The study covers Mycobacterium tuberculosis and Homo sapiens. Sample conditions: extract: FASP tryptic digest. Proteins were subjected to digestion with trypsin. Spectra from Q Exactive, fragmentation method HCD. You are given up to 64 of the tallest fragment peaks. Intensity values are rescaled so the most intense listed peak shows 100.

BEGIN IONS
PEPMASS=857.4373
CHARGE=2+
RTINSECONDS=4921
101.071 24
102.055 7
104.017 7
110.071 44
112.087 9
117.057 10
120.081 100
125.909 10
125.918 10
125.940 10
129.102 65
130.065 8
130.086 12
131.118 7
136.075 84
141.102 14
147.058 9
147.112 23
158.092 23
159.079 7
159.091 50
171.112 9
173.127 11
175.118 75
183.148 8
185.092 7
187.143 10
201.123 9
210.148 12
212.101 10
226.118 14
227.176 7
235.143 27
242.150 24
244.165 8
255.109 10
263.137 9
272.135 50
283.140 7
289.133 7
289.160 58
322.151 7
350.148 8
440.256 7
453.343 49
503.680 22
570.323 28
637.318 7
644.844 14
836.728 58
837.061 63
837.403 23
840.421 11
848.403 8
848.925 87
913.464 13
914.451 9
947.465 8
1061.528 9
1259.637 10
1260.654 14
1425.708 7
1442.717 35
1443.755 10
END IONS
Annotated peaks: Q immonium at 101.071; E immonium at 102.055; R-NH3 immonium at 112.087; y1-NH3 at 158.092; y1 at 175.118; b2-NH3 at 255.109; b2 at 272.135; y2 at 289.160; parent-NH3^2 at 848.925; b13 at 1425.708
Proposed peptide: RDSPIQCIQAIAENR
Estimated confidence: probable, 90%
Runners-up: none found
Modified residues: none
Chemical formula: C70H120N24O24S
Error: -1.6 ppm
Cleavages seen: 3 of 14
Source protein: Lactotransferrin (LTF, P02788)
Location: 58-72
Organism: Homo sapiens
Order taken from the database: R1-D2, S3-E13